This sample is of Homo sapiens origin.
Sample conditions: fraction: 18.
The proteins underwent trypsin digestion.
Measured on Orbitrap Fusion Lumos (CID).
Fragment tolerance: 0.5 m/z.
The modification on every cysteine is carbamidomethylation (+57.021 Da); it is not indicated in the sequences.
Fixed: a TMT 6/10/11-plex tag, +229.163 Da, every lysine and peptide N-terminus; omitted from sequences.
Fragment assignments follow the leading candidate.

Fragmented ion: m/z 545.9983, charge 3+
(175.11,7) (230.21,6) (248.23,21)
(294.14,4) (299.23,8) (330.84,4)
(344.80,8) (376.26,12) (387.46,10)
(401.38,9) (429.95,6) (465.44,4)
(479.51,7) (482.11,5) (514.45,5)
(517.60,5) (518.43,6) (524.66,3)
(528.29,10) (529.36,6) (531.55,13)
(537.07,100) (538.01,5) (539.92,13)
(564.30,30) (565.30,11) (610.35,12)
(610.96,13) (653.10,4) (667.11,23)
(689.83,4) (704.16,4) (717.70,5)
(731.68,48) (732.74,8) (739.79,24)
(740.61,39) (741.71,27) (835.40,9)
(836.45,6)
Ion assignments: 175.11 is y1+, 564.30 is y4+, 835.40 is y7+, 344.80 is b2++, 401.38 is b3++, 429.95 is b4++, 479.51 is b5++, 537.07 is b6++, 610.35 is b7++, 667.11 is b8++, 731.68 is b9++, 528.29 is b6-NH3++ or b6-H2O++, 565.30 is y4+ M+1
Call: KTIGVDFLER (prob. 99%)
Formula: C69[13C]8H128N16[15N]2O20 | Calculated monoisotopic mass: 1634.9761 Da | Precursor mass error: -1.9 ppm | Intensity explained: 52% | Cleavages seen: 8 of 9 | Protein match: Ras-related protein Rab-23 (RAB23, Q9ULC3) | Species: Homo sapiens